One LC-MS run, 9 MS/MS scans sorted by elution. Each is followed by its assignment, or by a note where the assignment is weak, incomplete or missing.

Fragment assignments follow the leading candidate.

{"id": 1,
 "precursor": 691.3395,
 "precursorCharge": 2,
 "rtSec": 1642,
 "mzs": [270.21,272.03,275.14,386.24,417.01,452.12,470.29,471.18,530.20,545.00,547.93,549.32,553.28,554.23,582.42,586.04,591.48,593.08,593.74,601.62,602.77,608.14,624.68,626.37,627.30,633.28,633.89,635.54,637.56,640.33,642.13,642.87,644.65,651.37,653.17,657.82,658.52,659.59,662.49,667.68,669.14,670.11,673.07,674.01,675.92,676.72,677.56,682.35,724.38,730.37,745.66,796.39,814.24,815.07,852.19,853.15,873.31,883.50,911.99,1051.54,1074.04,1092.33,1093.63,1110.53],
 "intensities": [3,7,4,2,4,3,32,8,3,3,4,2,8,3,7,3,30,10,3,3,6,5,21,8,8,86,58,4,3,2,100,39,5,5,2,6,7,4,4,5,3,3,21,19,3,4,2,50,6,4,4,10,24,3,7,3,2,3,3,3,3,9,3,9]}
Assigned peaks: b3-H2O = 270.21, y4 = 470.29, y4 13C = 471.18, b5 = 530.20, y10++ = 591.48, y6-H3PO4 = 626.37, b6-H2O = 640.33, precursor-H3PO4++ = 642.13, b6 = 658.52, precursor-H2O++ = 682.35, y6 = 724.38, b8-H3PO4 = 814.24, b8-H3PO4 13C = 815.07, y8-H3PO4 = 883.50, b10-H2O = 1092.33, b10-NH3 = 1093.63, b10 = 1110.53
Possible sequences:
1. LSSLEKSS(+79.97)PTPR (prob. 0.90)
2. LSSLEKS(+79.97)SPTPR (prob. 0.05)
PTMs: phosphorylation on S8
Theoretical neutral mass: 1380.6650 Da
Protein match: Elongation factor 1-delta (Eef1d, P57776)
Species: Mus musculus
Observed mass: 1380.664 Da

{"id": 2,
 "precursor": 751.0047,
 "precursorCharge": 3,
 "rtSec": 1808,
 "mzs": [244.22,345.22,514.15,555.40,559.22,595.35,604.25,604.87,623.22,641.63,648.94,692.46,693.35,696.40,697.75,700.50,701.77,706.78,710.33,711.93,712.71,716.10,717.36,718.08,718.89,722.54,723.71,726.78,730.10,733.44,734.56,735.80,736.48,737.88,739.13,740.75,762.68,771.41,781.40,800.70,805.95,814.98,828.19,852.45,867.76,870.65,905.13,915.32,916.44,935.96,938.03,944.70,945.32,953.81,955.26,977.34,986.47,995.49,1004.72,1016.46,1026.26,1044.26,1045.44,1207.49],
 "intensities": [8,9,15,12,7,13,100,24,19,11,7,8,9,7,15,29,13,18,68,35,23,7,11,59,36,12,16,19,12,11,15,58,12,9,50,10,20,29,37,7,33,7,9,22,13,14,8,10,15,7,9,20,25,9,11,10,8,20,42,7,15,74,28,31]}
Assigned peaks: y2 = 244.22, y3 = 345.22, y11-H3PO4++ = 555.40, y11-H2O++ = 595.35, y11++ = 604.25, y6-NH3 or y19+++ = 693.35, b13++ = 700.50, y6 = 710.33, precursor-H3PO4+++ = 718.08, b14++ = 735.80, b15++ = 771.41, y7 = 781.40, b16-H3PO4++ = 805.95, y8 = 852.45, b18-H3PO4++ = 905.13, b9 = 915.32, b18++ = 953.81, b19-H2O++ = 995.49, b19++ = 1004.72, y11 = 1207.49
Possible sequences:
1. SSPKEEVASEPEEAAS(+79.97)PTTPK (prob. 0.45)
2. SSPKEEVASEPEEAASPT(+79.97)TPK (prob. 0.35)
3. SSPKEEVASEPEEAASPTT(+79.97)PK (prob. 0.20)
Protein match: Nucleolar protein 56 (Nop56, Q9D6Z1)
Species: Mus musculus
Observed mass: 2249.992 Da

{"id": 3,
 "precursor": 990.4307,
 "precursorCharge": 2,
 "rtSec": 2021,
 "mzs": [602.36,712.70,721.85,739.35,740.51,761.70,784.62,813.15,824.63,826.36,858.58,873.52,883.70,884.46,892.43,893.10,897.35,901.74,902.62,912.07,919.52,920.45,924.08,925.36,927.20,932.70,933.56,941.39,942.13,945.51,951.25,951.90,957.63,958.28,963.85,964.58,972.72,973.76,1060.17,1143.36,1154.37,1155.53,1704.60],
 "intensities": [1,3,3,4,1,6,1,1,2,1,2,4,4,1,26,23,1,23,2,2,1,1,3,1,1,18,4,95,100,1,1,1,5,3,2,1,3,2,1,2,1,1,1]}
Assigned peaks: y5 = 602.36, y6 = 739.35, y6 13C = 740.51, y12++ = 761.70, y14-H3PO4++ = 824.63, y14++ = 873.52, y7 = 920.45, precursor-H3PO4++ = 941.39, b10-H3PO4 = 1143.36
Possible sequences:
1. SFGS(+79.97)PNRAYT(+79.97)HQVVTR (prob. 0.85)
2. SFGS(+79.97)PNRAY(+79.97)THQVVTR (prob. 0.05)
PTMs: phosphorylation on S4 and phosphorylation on T10
Theoretical neutral mass: 1978.8452 Da
Protein match: Cyclin-dependent kinase 7 (Cdk7, Q03147)
Species: Mus musculus
Observed mass: 1978.847 Da

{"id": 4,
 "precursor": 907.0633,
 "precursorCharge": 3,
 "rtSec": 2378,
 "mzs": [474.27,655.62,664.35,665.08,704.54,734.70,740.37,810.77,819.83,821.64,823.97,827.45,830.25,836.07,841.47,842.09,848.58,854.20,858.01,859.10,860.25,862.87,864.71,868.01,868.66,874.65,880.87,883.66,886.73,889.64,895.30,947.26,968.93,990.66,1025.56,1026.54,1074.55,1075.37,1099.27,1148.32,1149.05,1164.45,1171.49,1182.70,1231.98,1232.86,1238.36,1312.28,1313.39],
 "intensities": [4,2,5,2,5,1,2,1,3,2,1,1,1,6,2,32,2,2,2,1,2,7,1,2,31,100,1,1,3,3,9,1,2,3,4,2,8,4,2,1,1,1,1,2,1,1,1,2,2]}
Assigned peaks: y4 = 474.27, y12-H3PO4++ = 655.62, y12++ = 704.54, y21+++ = 821.64, y15++ = 860.25, precursor-H3PO4+++ = 874.65, y8-NH3 or b15-H2O++ = 895.30, y18++ = 990.66, y9 = 1025.56, y9 13C = 1026.54, b19-H3PO4++ = 1074.55
Possible sequences:
1. TRS(+79.97)WESSSPVDRPELEAAS(+79.97)PTTR (prob. 0.55)
2. TRSWESSS(+79.97)PVDRPELEAAS(+79.97)PTTR (prob. 0.10)
3. TRSWES(+79.97)SSPVDRPELEAAS(+79.97)PTTR (prob. 0.10)
4. T(+79.97)RSWESSSPVDRPELEAAS(+79.97)PTTR (prob. 0.10)
5. something else (prob. 0.15)
Protein match: Zinc finger C3HC-type protein 1 (Zc3hc1, Q80YV2)
Species: Mus musculus
Observed mass: 2718.168 Da

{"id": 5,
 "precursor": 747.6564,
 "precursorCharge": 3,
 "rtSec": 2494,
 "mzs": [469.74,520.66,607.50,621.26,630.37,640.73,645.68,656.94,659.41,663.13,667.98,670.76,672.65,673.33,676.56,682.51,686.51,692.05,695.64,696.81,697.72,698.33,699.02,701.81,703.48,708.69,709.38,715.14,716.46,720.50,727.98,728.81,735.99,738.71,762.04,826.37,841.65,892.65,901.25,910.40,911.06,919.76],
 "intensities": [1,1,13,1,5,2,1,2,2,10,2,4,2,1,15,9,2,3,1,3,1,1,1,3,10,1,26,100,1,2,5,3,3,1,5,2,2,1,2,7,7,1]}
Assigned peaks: y16+++ = 607.50, y17+++ = 663.13, precursor-H3PO4+++ = 715.14, y13++ = 762.04, y16++ = 910.40
Possible sequences:
1. S(+79.97)SS(+79.97)PAELELKDDLQQAHGR (prob. 0.55)
2. SS(+79.97)S(+79.97)PAELELKDDLQQAHGR (prob. 0.35)
3. S(+79.97)S(+79.97)SPAELELKDDLQQAHGR (prob. 0.10)
Protein match: Ral GTPase-activating protein subunit alpha-2 (Ralgapa2, A3KGS3)
Species: Mus musculus
Observed mass: 2239.947 Da

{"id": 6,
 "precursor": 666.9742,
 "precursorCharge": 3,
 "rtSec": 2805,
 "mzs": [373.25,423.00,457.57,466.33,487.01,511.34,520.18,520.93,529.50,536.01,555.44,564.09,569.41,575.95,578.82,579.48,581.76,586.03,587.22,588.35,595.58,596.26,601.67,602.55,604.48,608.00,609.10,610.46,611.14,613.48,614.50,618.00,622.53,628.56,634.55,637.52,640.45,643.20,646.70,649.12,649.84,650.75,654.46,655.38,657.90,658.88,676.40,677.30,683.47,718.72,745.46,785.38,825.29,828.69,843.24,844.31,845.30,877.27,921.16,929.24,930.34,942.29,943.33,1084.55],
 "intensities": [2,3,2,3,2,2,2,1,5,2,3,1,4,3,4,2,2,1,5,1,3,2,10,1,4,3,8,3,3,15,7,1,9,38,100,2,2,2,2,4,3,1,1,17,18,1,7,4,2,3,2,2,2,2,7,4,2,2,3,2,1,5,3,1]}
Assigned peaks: y4 = 466.33, b11++ = 578.82, b7-H3PO4 = 587.22, b7-H3PO4 13C = 588.35, b12-H3PO4++ = 613.48, precursor-H3PO4+++ = 634.55, y11++ = 657.90, y6 = 676.40, y6 13C = 677.30, y7 = 843.24, y15++ = 877.27, y8 = 942.29, y8 13C = 943.33
Possible sequences:
1. ASSGKSS(+79.97)PFKVS(+79.97)PLSFGR (prob. 0.45)
2. ASSGKS(+79.97)SPFKVS(+79.97)PLSFGR (prob. 0.25)
3. ASS(+79.97)GKSSPFKVS(+79.97)PLSFGR (prob. 0.20)
4. AS(+79.97)SGKSSPFKVS(+79.97)PLSFGR (prob. 0.10)
Protein match: Caveolae-associated protein 2 (Cavin2, Q63918)
Species: Mus musculus
Observed mass: 1997.901 Da

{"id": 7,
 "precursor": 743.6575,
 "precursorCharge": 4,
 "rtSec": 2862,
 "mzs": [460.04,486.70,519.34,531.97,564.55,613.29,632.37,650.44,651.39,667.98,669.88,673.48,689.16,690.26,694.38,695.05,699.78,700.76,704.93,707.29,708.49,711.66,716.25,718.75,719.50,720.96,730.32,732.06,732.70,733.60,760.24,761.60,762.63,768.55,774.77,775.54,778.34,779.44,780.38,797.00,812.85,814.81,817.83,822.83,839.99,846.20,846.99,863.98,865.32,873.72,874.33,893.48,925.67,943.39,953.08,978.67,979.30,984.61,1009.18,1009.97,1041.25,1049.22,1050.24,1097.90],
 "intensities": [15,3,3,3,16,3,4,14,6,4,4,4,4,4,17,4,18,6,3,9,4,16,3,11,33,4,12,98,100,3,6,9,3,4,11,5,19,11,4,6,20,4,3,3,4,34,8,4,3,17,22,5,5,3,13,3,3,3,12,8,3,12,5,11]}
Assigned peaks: y9++ = 460.04, b7 = 650.44, b7 13C = 651.39, b8 = 707.29, b8 13C = 708.49, precursor-H3PO4++++ = 719.50, y21+++ = 732.06, y23+++ = 774.77, b9 = 778.34, b9 13C = 779.44, y16++ = 846.20, b21-H3PO4++ = 978.67, y20++ = 1049.22, y21++ = 1097.90
Possible sequences:
1. TPPGALLGAPPPLVPAPRPSS(+79.97)PPRAPGPAR (prob. 0.70)
2. TPPGALLGAPPPLVPAPRPS(+79.97)SPPRAPGPAR (prob. 0.20)
Protein match: Probable fibrosin-1 (Fbrs, Q8R089)
Species: Mus musculus
Observed mass: 2970.601 Da

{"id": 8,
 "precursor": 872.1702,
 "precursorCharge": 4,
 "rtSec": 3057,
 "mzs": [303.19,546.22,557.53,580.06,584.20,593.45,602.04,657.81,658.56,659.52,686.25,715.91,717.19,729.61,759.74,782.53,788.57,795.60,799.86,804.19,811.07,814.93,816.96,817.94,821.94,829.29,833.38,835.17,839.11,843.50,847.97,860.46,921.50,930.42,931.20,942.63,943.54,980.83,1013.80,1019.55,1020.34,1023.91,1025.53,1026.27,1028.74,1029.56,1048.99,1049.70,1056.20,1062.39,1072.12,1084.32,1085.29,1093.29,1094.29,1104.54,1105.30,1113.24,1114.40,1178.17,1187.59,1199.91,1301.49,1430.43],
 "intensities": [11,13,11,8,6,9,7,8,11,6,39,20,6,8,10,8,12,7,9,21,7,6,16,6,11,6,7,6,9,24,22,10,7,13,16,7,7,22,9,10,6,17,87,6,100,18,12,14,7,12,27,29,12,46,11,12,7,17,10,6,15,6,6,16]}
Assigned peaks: y2 = 303.19, y4 = 546.22, y9++ = 557.53, b12-H3PO4++ = 602.04, y17+++ = 686.25, b13++ = 715.91, y13++ = 816.96, b16-H3PO4++ = 821.94, precursor-H3PO4++++ = 847.97, y15-H2O++ = 921.50, y15++ = 930.42, b26+++ = 980.83, y26+++ = 1025.53, y17++ = 1028.74, y27+++ = 1048.99, b19++ = 1049.70, y18++ = 1093.29, y9 or b20++ = 1113.24, b21-H2O++ = 1178.17, y20++ = 1199.91, b12 = 1301.49, b13 = 1430.43
Possible sequences:
1. SSS(+79.97)APNVHINTIEPVNIDEKFPEVELQDQR (prob. 0.35)
2. SS(+79.97)SAPNVHINTIEPVNIDEKFPEVELQDQR (prob. 0.30)
3. S(+79.97)SSAPNVHINTIEPVNIDEKFPEVELQDQR (prob. 0.30)
Protein match: Isoform 1 of Serine/threonine-protein kinase B-raf (Braf, P28028-1)
Species: Mus musculus
Observed mass: 3484.652 Da

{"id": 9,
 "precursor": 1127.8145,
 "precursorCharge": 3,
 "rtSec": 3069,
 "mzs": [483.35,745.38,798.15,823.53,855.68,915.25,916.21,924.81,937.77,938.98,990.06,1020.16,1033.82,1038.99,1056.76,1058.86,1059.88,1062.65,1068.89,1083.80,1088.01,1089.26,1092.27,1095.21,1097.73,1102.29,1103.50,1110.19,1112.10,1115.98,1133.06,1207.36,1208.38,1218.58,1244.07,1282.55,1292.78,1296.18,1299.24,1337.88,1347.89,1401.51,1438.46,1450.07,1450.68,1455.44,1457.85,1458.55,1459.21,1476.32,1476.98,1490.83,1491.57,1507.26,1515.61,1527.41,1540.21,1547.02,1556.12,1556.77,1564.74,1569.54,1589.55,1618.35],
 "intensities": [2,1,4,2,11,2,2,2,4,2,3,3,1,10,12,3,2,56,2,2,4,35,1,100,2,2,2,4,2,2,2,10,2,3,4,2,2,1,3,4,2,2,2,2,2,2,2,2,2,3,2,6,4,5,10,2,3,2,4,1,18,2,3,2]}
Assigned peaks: y17++ = 855.68, y20-H3PO4++ = 1038.99, y20++ = 1088.01, precursor-H3PO4+++ = 1095.21, b10 = 1207.36, b10 13C = 1208.38, y12 = 1218.58, y23++ = 1292.78, b23++ = 1337.88, b27-H3PO4++ = 1491.57, y28-H3PO4++ = 1515.61, b27++ = 1540.21, y28++ = 1564.74, b28++ = 1589.55, b29++ = 1618.35
Possible sequences:
1. RPNDADEYMDMS(+79.97)S(+79.97)PGSHLVVNQASFAVVGK (prob. 0.85)
2. RPNDADEYMDMS(+79.97)SPGS(+79.97)HLVVNQASFAVVGK (prob. 0.05)
3. RPNDADEYMDMSS(+79.97)PGS(+79.97)HLVVNQASFAVVGK (prob. 0.05)
PTMs: phosphorylation on S12 and phosphorylation on S13
Theoretical neutral mass: 3380.4244 Da
Protein match: Mediator of DNA damage checkpoint protein 1 (Mdc1, Q5PSV9)
Species: Mus musculus
Observed mass: 3380.422 Da

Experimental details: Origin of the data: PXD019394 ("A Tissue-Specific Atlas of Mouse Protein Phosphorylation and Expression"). This one is from Mus musculus. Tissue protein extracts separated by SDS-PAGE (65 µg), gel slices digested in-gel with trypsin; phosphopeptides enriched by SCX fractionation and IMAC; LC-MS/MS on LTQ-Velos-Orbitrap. Recorded for this sample: run type: fraction series; material: testis; extract: phosphopeptides, SCX-IMAC enrichment; fraction: 9. Peptides were generated by digestion with trypsin. MS/MS fragmentation: CID. Low-resolution MS/MS; allow 0.5 m/z on fragment masses.